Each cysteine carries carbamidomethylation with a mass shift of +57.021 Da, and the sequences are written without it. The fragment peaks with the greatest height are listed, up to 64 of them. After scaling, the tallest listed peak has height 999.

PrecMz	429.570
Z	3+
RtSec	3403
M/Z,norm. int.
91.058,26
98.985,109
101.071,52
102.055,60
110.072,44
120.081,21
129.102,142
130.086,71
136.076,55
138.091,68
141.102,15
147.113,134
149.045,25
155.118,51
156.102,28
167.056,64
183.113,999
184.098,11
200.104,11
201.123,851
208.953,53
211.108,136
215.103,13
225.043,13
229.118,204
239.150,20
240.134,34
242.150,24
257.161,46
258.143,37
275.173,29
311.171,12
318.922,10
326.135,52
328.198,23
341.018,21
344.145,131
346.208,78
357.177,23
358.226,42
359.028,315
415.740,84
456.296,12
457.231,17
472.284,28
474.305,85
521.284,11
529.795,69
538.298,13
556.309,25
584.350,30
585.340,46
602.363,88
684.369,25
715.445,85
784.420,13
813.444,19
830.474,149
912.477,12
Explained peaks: y1 (147.113), y2 (275.173), y2^2+ (138.091), y3 (346.208), y4 (474.305), y5 (602.363), y6 (715.445), y6^2+ (358.226), y7 (830.474), y7^2+ (415.740), y8^2+ (472.284), y9^2+ (529.795), b2 (229.118), b3 (344.145), b4 (457.231), y1-H2O (129.102), y1-NH3 (130.086), y2-H2O (257.161), y2-NH3 (258.143), y3-H2O (328.198), y4-H2O (456.296), y5-NH3 (585.340), y7-NH3 (813.444), y9-NH3^2+ (521.284), b2-H2O (211.108), b3-H2O (326.135), a1 (102.055), a2 (201.123), AQ internal (200.104), VD internal (215.103), LQ internal (242.150), DLQ internal (357.177), Imm-Q (101.071)
Plausible peptides:
  EVDLDLQKAQK: 99%
Modified residues: none
Formula: C55H95N15O20
Calculated mass: 1285.6878 Da
Share of listed intensity explained: 59%
Bonds covered: 9 of 10
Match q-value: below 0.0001
Source protein: pyruvate dehydrogenase (acetyl-transferring) (LtaPh_1813400, A0A640KF87)
Position in protein: 336-346
Precursor neutral mass: 1285.688 Da
Order taken from the database: E1-V2

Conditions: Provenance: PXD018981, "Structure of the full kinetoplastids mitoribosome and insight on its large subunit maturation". The study's record names Leishmania tarentolae and Trypanosoma cruzi cruzi. Protease: trypsin. Instrument: Q Exactive.